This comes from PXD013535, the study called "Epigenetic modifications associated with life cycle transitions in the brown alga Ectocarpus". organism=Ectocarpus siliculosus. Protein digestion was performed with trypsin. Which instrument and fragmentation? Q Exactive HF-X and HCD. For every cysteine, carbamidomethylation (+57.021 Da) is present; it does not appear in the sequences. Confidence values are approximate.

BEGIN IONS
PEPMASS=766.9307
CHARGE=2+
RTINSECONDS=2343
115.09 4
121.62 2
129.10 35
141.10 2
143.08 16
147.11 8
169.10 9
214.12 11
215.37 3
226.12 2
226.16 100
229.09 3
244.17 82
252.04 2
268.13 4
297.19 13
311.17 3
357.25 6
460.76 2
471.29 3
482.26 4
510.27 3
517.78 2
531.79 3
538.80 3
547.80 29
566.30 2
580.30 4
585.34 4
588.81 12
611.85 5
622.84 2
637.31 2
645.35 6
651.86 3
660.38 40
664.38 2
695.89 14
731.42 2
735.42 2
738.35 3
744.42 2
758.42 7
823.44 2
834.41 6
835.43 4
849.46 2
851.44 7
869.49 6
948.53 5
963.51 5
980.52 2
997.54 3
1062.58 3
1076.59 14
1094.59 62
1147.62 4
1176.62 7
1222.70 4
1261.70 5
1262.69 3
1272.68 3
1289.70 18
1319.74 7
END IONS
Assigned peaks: 147.11 is y1 +K, 244.17 is y2 +P, 357.25 is y3 +L, 471.29 is y4 +N, 585.34 is y5 +N, 869.49 is y8 +GNI, 997.54 is y9 +Q, 1094.59 is y10 +P, 547.80 is y10^2, 1222.70 is y11 +K, 611.85 is y11^2, 1319.74 is y12 +P, 660.38 is y12^2, 695.89 is y13^2 +A, 731.42 is y14^2 +A, 143.08 is b2 +AA, 214.12 is b3 +A, 311.17 is b4 +P, 664.38 is b7 +KPQ, 948.53 is b10 +GNI, 1062.58 is b11 +N, 531.79 is b11^2, 1176.62 is b12 +N, 588.81 is b12^2, 1289.70 is b13 +L, 645.35 is b13^2, 129.10 is y1-H2O, 226.16 is y2-H2O, 980.52 is y9-NH3, 651.86 is y12-NH3^2, 580.30 is b12-NH3^2, 1272.68 is b13-NH3, 115.09 is a2, 1261.70 is a13, 758.42 is p-NH3^2, 141.10 is int AP-CO, 169.10 is int AP, 229.09 is int NN, 297.19 is int APK, 510.27 is int PQGNI
Peptide call: AAAPKPQGNINNLPK
Assignment confidence: 99%
Could also be: none
Mods: none
Chemical formula: C67H113N21O20
Error: -0.1 ppm
Cleavages seen: 12 of 14
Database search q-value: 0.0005
Taxon: Ectocarpus siliculosus
Cleavage: one end was not made by the enzyme